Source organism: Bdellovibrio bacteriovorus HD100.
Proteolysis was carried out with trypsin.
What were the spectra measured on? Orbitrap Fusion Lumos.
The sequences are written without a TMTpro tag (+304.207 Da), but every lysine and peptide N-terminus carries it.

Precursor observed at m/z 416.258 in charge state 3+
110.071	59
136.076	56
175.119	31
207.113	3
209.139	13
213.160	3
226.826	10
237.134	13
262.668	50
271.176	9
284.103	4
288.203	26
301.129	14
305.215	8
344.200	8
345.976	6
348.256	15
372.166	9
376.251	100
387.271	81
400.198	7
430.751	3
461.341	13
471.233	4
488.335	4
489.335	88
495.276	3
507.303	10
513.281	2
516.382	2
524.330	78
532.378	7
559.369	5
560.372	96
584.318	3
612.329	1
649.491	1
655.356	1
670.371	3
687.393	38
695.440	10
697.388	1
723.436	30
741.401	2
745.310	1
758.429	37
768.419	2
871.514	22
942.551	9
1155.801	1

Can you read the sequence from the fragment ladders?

The neutral mass is 1245.752 Da for the 3+ precursor at m/z 416.258.

Reading the y ions from the C-terminus, with water plus a proton (19.018) as the start:
y1 175.119: +156.101 = R
y2 288.203: +113.084 = L/I
y3 387.271: +99.068 = V
y4 524.330: +137.059 = H
y5 687.393: +163.063 = Y
y6 758.429: +71.036 = A
y7 871.514: +113.085 = L/I
The last y ion falls 375.25 short of MH+, which corresponds to A with the terminal +304.21

Here is the b series, read from the N-terminus and starting from a proton (1.007):
b1 376.251: +375.244 = A with the terminal +304.21
b2 489.335: +113.084 = L/I
b3 560.372: +71.037 = A
b4 723.436: +163.064 = Y

AIAYHVLR, calculated mass 1245.752 Da, is the peptide that was matched. The ladders do not distinguish L from I.

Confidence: confident, 99%
What each peak is:
m/z 376.251: b(1)
m/z 560.372: b(3)
m/z 489.335: b(2)
m/z 387.271: y(3)
m/z 524.330: y(4)
m/z 110.071: immonium H
m/z 136.076: immonium Y
m/z 262.668: y(4)++
m/z 687.393: y(5)
m/z 758.429: y(6)
m/z 175.119: y(1)
m/z 723.436: b(4)
m/z 288.203: y(2)
m/z 871.514: y(7)
m/z 348.256: a(1)
m/z 301.129: internal YH
m/z 237.134: internal HV
m/z 209.139: internal HV-CO
m/z 461.341: a(2)
m/z 507.303: y(4)-NH3
m/z 695.440: a(4)
m/z 372.166: internal AYH
m/z 271.176: y(2)-NH3
m/z 305.215: intact tag
m/z 344.200: y(5)++
m/z 532.378: a(3)
m/z 400.198: internal YHV
m/z 471.233: internal AYHV
m/z 213.160: internal VL
m/z 430.751: b(5)++
m/z 670.371: y(5)-NH3
m/z 741.401: y(6)-NH3
m/z 513.281: internal YHVL